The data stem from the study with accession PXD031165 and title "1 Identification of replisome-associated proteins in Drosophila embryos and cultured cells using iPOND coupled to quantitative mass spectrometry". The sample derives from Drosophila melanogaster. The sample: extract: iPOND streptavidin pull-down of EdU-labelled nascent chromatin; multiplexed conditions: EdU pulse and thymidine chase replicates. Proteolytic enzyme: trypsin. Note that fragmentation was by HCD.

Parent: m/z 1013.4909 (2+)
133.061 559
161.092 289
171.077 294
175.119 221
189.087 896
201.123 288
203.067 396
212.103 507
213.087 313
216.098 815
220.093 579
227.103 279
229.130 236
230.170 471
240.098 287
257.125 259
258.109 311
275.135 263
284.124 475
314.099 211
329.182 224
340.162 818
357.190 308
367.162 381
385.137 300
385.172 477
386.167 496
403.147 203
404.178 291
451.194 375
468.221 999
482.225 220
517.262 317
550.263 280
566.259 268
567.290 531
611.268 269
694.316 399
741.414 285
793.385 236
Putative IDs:
* STSQLPDATPEPNQQVLSN, likely, 75%
Labelled peaks: 133.061 -> y1 +N | 220.093 -> y2 +S | 189.087 -> b2 +ST | 404.178 -> b4 +SQ | 517.262 -> b5 +L | 203.067 -> y2-NH3 | 171.077 -> b2-H2O | 258.109 -> b3-H2O | 386.167 -> b4-H2O | 161.092 -> a2 | 284.124 -> PDA internal | 329.182 -> SQL internal | 340.162 -> PNQ internal | 385.172 -> PDAT internal | 468.221 -> PNQQ internal | 482.225 -> PDATP internal | 566.259 -> PEPNQ internal | 567.290 -> PNQQV internal | 611.268 -> PDATPE internal | 694.316 -> PEPNQQ internal